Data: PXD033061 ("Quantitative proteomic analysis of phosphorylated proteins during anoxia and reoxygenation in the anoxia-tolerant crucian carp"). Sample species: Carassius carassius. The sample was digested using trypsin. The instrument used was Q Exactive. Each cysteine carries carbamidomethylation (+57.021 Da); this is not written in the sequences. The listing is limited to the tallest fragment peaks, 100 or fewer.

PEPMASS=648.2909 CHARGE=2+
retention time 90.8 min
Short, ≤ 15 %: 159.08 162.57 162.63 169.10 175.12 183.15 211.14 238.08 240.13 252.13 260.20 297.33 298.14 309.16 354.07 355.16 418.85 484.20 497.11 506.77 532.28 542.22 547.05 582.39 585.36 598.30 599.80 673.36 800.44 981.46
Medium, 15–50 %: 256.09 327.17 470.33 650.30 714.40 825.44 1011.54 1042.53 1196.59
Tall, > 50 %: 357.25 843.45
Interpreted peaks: 260.20 = y2 +LK | 357.25 = y3 +P | 470.33 = y4 +L | 585.36 = y5 +D | 714.40 = y6 +E | 843.45 = y7 +E | 354.07 = b3 +DAS(ph) | 825.44 = y7-H2O | 1011.54 = y9-H3PO4 | 256.09 = b3-H3PO4 | 355.16 = b4-H3PO4 | 484.20 = b5-H3PO4 | 159.08 = a2 | 183.15 = LP-CO internal | 211.14 = LP internal
Best candidate: DAS(ph)VEEDLPLK (prob. 99%)
Modifications: phosphorylation on S3
Formula: C52H87N12O24P
Mass error: -1.6 ppm
Share of listed intensity explained: 65%
Cleavages seen: 7 of 10
From protein: Zinc finger CCCH domain-containing protein 11A (zc3h11a, A0A6P6L0E6)
Location: 269-279